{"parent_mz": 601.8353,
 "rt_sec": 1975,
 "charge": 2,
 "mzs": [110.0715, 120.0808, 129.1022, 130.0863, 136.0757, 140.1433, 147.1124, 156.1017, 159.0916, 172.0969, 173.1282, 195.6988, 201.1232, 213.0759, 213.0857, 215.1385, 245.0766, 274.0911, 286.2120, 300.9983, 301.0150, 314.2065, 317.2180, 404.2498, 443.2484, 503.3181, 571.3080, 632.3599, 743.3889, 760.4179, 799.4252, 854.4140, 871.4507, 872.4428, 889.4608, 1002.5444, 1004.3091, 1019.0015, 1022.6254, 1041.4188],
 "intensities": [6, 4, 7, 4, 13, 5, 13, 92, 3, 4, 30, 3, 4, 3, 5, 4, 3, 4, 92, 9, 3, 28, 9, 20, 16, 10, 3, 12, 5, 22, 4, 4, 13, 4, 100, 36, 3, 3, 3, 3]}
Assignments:
| m/z | ion |
|---|---|
| 147.1124 | y1 +K |
| 317.2180 | y3 +GL |
| 404.2498 | y4 +S |
| 503.3181 | y5 +V |
| 632.3599 | y6 +E |
| 760.4179 | y7 +Q |
| 889.4608 | y8 +E |
| 1002.5444 | y9 +L |
| 314.2065 | b2 +K[Lactyl]L |
| 443.2484 | b3 +E |
| 571.3080 | b4 +Q |
| 799.4252 | b6 +EV |
| 129.1022 | y1-H2O |
| 130.0863 | y1-NH3 |
| 743.3889 | y7-NH3 |
| 871.4507 | y8-H2O |
| 173.1282 | a1 |
| 286.2120 | a2 |
Hits:
  K[Lactyl]LEQEVSGLK [90%]
Elemental formula: C52H91N13O19; Mass error: +0.5 ppm; Bonds covered: 8 of 9; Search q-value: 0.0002; Residues whose order the peaks leave open: G8-L9

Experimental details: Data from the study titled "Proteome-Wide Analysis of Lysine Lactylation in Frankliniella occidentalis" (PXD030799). Organism(s): Frankliniella sp. BIOUG14947-G11. Recorded for this sample: material: whole insect; extract: anti-lactyllysine immunoaffinity enrichment. The protease here was trypsin. Spectra from Q Exactive HF, fragmentation method HCD.